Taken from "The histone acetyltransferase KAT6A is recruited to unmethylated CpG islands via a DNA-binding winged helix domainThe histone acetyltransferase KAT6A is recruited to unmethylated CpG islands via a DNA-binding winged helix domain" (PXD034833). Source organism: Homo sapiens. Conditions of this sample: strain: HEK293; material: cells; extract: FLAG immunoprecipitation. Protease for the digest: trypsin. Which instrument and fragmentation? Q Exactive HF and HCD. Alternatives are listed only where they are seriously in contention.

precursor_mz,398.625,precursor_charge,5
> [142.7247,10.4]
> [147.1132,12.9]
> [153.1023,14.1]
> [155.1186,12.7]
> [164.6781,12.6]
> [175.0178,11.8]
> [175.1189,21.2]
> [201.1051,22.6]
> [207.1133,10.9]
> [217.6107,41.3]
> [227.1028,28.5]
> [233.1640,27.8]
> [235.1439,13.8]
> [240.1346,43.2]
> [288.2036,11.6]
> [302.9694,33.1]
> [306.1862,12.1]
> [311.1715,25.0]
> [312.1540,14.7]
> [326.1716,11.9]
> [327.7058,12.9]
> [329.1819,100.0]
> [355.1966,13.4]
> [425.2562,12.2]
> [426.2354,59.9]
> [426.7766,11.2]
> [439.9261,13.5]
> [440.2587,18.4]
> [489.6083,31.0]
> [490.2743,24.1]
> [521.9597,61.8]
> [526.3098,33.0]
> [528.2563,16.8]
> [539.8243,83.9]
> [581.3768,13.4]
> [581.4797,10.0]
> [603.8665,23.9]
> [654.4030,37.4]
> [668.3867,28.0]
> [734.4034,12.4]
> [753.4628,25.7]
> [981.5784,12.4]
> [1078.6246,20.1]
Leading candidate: KEAPPMEKPEVVKTHLR
Confidence: 99%
Lower-ranked matches: none
Chemical formula: C88H149N25O25S
Intensity explained: 68%
Cleavages seen: 14 of 16
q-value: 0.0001
Protein's organism: Homo sapiens
Observed mass: 1988.089 Da
Order taken from the database: K1-A3
Peak labels: 175.1189 -> y1; 288.2036 -> y2; 425.2562 -> y3; 526.3098 -> y4; 654.4030 -> y5; 327.7058 -> y5++; 753.4628 -> y6; 426.7766 -> y7++; 981.5784 -> y8; 1078.6246 -> y9; 539.8243 -> y9++; 603.8665 -> y10++; 668.3867 -> y11++; 489.6083 -> y12+++; 521.9597 -> y13+++; 329.1819 -> b3; 426.2354 -> b4; 240.1346 -> b2-H2O; 311.1715 -> b3-H2O; 312.1540 -> b3-NH3; 227.1028 -> internal PE; 326.1716 -> internal PEV; 355.1966 -> internal EKP